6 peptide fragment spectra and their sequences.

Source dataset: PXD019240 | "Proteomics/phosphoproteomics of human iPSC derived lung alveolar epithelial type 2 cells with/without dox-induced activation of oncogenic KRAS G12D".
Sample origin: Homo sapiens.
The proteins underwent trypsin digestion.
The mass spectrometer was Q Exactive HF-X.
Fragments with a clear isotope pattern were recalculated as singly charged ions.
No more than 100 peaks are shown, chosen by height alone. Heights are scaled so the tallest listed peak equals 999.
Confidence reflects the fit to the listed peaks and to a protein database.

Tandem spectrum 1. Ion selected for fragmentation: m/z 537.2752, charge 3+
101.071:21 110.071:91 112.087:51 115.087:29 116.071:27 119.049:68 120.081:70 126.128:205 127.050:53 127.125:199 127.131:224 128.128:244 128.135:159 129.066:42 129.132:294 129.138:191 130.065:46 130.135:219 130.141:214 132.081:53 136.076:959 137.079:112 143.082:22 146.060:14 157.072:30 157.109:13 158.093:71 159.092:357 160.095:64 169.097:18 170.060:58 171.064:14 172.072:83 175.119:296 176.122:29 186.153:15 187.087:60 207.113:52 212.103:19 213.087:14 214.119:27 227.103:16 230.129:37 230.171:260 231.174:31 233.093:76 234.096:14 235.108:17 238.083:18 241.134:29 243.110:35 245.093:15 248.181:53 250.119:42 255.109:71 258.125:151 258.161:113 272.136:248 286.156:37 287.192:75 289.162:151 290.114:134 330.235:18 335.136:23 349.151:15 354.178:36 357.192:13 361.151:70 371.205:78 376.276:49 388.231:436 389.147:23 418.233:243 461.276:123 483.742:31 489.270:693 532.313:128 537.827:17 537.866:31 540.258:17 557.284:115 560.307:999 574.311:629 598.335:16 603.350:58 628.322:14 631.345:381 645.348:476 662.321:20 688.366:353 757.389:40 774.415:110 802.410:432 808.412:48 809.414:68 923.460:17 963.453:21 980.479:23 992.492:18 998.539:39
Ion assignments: 560.307 (b4), 136.076 (immonium Y), 489.270 (b3), 574.311 (y4), 645.348 (y5), 388.231 (y3), 802.410 (b7), 631.345 (b5), 159.092 (immonium W), 688.366 (b6), 175.119 (y1), 129.132 (reporter), 230.171 (cleaved tag), 272.136 (y2-NH3), 128.128 (reporter), 418.233 (b2), 127.131 (reporter), 130.135 (reporter), 130.141 (reporter), 126.128 (reporter), 127.125 (reporter), 129.138 (reporter), 128.135 (reporter), 289.162 (y2), 258.125 (int. AW), 532.313 (a4), 461.276 (a3), 557.284 (y4-NH3), 258.161 (int. WV-CO), 137.079 (immonium Y isotope), 774.415 (a7), 172.072 (int. GN), 371.205 (y3-NH3), 287.192 (b1), 158.093 (y1-NH3), 160.095 (immonium W isotope), 603.350 (a5), 207.113 (int. YA-CO), 112.087 (immonium R-NH3), 808.412 (y6), 129.066 (int. AG), 230.129 (int. AW-CO), 286.156 (int. WV), 243.110 (int. AGN), 231.174 (cleaved tag isotope), 115.087 (int. AA-CO), 176.122 (y1 isotope), 214.119 (int. VN), 335.136 (int. GNY), 143.082 (int. AA), 101.071 (int. AG-CO), 662.321 (y12^2+), 235.108 (int. YA), 349.151 (int. NYA), 628.322 (y5-NH3), 357.192 (int. AWV), 157.109 (y1-H2O)
Proposed sequence: [+229.1629]-GMAAAGNYAWVNR - 0.99
PTMs: a TMT 6/10/11-plex tag on the N-terminus
Residues whose order the peaks leave open: none

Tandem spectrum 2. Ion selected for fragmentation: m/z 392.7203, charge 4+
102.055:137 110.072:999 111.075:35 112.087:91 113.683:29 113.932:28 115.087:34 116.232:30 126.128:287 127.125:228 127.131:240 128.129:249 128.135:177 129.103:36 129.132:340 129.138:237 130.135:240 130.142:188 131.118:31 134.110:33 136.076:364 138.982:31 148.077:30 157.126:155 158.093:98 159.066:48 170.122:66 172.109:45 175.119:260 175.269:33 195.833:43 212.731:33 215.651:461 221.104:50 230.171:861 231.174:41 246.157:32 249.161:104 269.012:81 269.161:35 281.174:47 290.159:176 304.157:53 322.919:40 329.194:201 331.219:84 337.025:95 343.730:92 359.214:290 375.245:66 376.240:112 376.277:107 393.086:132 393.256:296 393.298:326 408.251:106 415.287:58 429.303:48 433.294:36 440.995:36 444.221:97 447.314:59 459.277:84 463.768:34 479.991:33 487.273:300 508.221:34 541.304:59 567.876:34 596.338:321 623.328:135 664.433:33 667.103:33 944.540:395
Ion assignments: 110.072 (immonium H), 230.171 (cleaved tag), 944.540 (y6), 129.132 (reporter), 596.338 (a3), 487.273 (b2), 359.214 (b1), 126.128 (reporter), 175.119 (y1), 128.129 (reporter), 127.131 (reporter), 130.135 (reporter), 129.138 (reporter), 127.125 (reporter), 329.194 (y3), 130.142 (reporter), 128.135 (reporter), 102.055 (immonium E), 408.251 (y5^2+), 158.093 (y1-NH3), 343.730 (y4^2+), 112.087 (immonium R-NH3), 331.219 (a1), 459.277 (a2), 541.304 (y7^2+), 304.157 (b3-NH3^2+), 231.174 (cleaved tag isotope), 111.075 (immonium H isotope), 463.768 (y6-H2O^2+)
Proposed sequence: [+229.1629]-EQHEEK[+229.1629]PGR - 0.99
PTMs: a TMT 6/10/11-plex tag on the N-terminus and a TMT 6/10/11-plex tag on K6
Residues whose order the peaks leave open: P7-G8

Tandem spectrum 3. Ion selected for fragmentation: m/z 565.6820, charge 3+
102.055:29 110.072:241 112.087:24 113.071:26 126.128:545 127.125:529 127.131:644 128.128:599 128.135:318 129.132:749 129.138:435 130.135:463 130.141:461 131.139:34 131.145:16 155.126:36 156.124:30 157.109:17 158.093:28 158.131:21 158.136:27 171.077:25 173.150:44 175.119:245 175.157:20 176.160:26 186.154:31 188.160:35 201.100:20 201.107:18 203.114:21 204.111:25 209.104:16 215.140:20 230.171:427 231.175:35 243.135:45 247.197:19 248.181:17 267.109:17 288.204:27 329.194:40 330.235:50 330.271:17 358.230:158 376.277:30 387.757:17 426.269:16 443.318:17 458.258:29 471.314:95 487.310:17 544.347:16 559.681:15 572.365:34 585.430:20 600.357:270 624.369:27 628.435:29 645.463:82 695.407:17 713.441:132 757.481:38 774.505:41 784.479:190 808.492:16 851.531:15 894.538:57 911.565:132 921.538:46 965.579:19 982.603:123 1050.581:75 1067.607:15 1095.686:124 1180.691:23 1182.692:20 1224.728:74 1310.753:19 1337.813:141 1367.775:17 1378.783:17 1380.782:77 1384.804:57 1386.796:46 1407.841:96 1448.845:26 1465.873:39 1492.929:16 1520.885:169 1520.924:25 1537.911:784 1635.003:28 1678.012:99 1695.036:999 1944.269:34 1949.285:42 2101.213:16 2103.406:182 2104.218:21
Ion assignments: 1695.036 (precursor), 129.132 (reporter), 127.131 (reporter), 128.128 (reporter), 126.128 (reporter), 127.125 (reporter), 130.135 (reporter), 130.141 (reporter), 129.138 (reporter), 230.171 (cleaved tag), 128.135 (reporter), 600.357 (b3), 175.119 (y1), 110.072 (immonium H), 784.479 (b5), 358.230 (b1), 1337.813 (y9), 911.565 (y5), 713.441 (b4), 1095.686 (y7), 982.603 (y6), 1407.841 (b8), 471.314 (b2), 645.463 (y3), 1050.581 (b7), 1224.728 (y8), 894.538 (y5-NH3), 330.235 (a1), 921.538 (b6), 774.505 (y4), 757.481 (y4-NH3), 231.175 (cleaved tag isotope), 572.365 (a3), 131.139 (reporter), 628.435 (y3-NH3), 102.055 (immonium E), 158.093 (y1-NH3), 288.204 (y2), 624.369 (int. HEK[+229.1629]), 1520.924 (b9), 112.087 (immonium R-NH3), 965.579 (y6-NH3), 443.318 (a2), 157.109 (y1-H2O), 387.757 (y4^2+), 695.407 (int. AHEK[+229.1629]), 1492.929 (a9), 131.145 (reporter), 559.681 (precursor-H2O^3+)
Proposed sequence: [+229.1629]-QLEIAHEK[+229.1629]LR - 0.99
PTMs: a TMT 6/10/11-plex tag on the N-terminus and a TMT 6/10/11-plex tag on K8
Residues whose order the peaks leave open: none

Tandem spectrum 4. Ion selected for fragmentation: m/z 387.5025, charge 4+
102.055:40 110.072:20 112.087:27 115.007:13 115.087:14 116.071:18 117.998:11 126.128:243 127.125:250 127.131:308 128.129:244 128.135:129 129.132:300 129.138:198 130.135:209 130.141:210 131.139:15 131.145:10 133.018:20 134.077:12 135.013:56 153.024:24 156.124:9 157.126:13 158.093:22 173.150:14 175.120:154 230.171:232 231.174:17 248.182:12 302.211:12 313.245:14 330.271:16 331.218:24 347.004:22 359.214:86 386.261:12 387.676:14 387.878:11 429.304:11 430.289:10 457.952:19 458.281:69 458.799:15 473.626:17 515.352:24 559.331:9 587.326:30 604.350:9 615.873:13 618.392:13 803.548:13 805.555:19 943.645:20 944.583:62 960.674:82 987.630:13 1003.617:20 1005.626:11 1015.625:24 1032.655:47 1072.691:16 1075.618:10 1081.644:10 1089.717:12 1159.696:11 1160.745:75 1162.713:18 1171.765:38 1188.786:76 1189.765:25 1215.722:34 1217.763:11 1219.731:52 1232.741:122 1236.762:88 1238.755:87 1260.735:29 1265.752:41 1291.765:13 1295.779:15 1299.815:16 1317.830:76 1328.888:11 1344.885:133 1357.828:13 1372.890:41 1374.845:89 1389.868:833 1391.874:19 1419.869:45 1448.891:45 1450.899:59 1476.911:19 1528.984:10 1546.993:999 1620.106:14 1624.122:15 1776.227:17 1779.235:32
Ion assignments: 1546.993 (precursor), 127.131 (reporter), 129.132 (reporter), 127.125 (reporter), 128.129 (reporter), 126.128 (reporter), 230.171 (cleaved tag), 130.141 (reporter), 130.135 (reporter), 129.138 (reporter), 175.120 (y1), 1344.885 (a6), 128.135 (reporter), 359.214 (b1), 960.674 (y4), 1188.786 (y6), 458.281 (b2), 944.583 (b4), 1372.890 (b6), 102.055 (immonium E), 1171.765 (y6-NH3), 587.326 (b3), 112.087 (immonium R-NH3), 1015.625 (b5), 331.218 (a1), 515.352 (y2-NH3), 158.093 (y1-NH3), 943.645 (y4-NH3), 231.174 (cleaved tag isotope), 1072.691 (y5-NH3), 131.139 (reporter), 987.630 (a5), 302.211 (y3^2+), 1089.717 (y5), 430.289 (a2), 131.145 (reporter), 559.331 (a3)
Proposed sequence: [+229.1629]-EVEK[+229.1629]AK[+229.1629]R - 0.99
PTMs: a TMT 6/10/11-plex tag on the N-terminus, a TMT 6/10/11-plex tag on K4 and a TMT 6/10/11-plex tag on K6
Residues whose order the peaks leave open: none

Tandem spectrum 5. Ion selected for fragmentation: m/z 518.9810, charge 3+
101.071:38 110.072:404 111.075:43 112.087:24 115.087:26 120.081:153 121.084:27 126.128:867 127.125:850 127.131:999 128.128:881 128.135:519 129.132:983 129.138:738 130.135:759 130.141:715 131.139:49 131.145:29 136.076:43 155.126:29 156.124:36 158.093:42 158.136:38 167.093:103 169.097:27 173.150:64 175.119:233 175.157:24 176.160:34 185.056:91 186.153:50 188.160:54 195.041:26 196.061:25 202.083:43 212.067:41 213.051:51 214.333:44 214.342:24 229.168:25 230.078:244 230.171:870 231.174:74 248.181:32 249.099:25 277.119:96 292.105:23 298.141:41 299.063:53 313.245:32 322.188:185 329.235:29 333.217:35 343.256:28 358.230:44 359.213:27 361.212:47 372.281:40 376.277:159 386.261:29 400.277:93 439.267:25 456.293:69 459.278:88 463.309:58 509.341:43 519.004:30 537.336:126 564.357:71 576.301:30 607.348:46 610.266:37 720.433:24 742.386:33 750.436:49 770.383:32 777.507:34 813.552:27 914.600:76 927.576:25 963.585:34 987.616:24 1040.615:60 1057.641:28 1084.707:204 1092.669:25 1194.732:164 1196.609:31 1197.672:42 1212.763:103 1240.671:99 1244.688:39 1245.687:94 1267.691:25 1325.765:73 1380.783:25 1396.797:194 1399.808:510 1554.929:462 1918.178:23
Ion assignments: 127.131 (reporter), 129.132 (reporter), 128.128 (reporter), 230.171 (cleaved tag), 126.128 (reporter), 127.125 (reporter), 130.135 (reporter), 129.138 (reporter), 130.141 (reporter), 128.135 (reporter), 1554.929 (precursor), 1194.732 (y6), 376.277 (y1), 231.174 (cleaved tag isotope), 564.357 (y3), 463.309 (y2), 131.139 (reporter), 750.436 (y4), 361.212 (b1), 333.217 (a1), 777.507 (a3), 131.145 (reporter)
Proposed sequence: [+229.1629]-MSK[+229.1629]WTSK[+229.1629] - 0.90
PTMs: a TMT 6/10/11-plex tag on the N-terminus, a TMT 6/10/11-plex tag on K3 and a TMT 6/10/11-plex tag on K7
Residues whose order the peaks leave open: S2-K3

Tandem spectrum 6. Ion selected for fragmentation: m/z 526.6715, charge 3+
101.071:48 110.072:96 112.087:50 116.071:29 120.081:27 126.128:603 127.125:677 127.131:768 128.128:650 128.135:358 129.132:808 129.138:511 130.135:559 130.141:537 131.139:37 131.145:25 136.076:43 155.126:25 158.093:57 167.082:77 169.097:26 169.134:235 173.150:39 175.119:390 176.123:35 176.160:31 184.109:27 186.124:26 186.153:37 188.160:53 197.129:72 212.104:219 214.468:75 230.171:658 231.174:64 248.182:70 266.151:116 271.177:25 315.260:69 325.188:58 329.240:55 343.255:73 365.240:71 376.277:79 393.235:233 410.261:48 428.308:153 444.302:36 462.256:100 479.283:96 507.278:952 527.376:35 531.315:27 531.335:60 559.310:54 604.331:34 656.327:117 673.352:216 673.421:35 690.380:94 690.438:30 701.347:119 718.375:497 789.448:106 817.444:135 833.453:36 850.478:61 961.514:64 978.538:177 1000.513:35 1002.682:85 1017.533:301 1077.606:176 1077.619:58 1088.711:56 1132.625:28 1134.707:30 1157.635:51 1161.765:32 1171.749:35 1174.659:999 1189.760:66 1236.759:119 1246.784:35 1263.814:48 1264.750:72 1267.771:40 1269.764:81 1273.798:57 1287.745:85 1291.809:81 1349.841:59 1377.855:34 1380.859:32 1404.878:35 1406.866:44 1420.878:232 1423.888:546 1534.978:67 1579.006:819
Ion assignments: 129.132 (reporter), 127.131 (reporter), 127.125 (reporter), 230.171 (cleaved tag), 128.128 (reporter), 126.128 (reporter), 130.135 (reporter), 130.141 (reporter), 129.138 (reporter), 175.119 (y1), 128.135 (reporter), 343.255 (b1), 315.260 (a1), 1189.760 (b7), 231.174 (cleaved tag isotope), 531.335 (b3), 158.093 (y1-NH3), 1088.711 (b6), 112.087 (immonium R-NH3), 131.139 (reporter), 444.302 (b2), 176.123 (y1 isotope), 1171.749 (b7-H2O), 1161.765 (a7), 1134.707 (y8), 186.124 (y3-H2O^2+), 131.145 (reporter), 271.177 (y2-NH3)
Proposed sequence: [+229.1629]-LTSIK[+229.1629]STTLR - 0.90
PTMs: a TMT 6/10/11-plex tag on the N-terminus and a TMT 6/10/11-plex tag on K5
Residues whose order the peaks leave open: I4-S6, T8-L9